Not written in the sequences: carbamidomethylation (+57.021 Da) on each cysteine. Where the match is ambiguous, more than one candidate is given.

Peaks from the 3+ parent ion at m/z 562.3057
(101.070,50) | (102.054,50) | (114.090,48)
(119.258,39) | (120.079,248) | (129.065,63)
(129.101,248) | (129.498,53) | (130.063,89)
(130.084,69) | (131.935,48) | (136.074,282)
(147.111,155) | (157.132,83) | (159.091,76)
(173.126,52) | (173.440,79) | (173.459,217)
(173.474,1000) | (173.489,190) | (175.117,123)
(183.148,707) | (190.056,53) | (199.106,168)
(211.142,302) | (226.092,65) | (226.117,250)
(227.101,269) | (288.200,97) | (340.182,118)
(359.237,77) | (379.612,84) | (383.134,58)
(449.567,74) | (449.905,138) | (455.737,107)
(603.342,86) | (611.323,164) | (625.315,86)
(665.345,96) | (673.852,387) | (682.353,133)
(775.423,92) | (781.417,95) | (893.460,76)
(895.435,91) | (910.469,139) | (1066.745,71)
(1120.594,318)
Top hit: GAPLPEPLEVAHDLAR (0.99)
Theoretical neutral mass: 1683.8944 Da | Precursor mass error: +0.5 ppm | Intensity explained: 30% | Bond coverage: 10 of 15 | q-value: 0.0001
Assigned peaks: y12(2+) (673.852) | y10 (1120.594) | b3 (226.117) | y5 (611.323) | y8 (910.469) | y6 (682.353) | y1 (175.117) | internal-LPE (340.182) | y8(2+) (455.737) | y12-17(2+) (665.345) | y7 (781.417) | b8 (775.423) | y3 (359.237) | b2 (129.065) | a2 (101.070) | imm E (102.054)

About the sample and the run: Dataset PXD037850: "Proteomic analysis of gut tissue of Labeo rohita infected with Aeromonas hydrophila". Sample: Labeo rohita. Recorded for this sample: material: intestine tissue; treatment: vehicle (PBS injection); time: 48 hours post infection. Enzyme: trypsin. Precursors were fragmented using HCD; instrument: Orbitrap Fusion.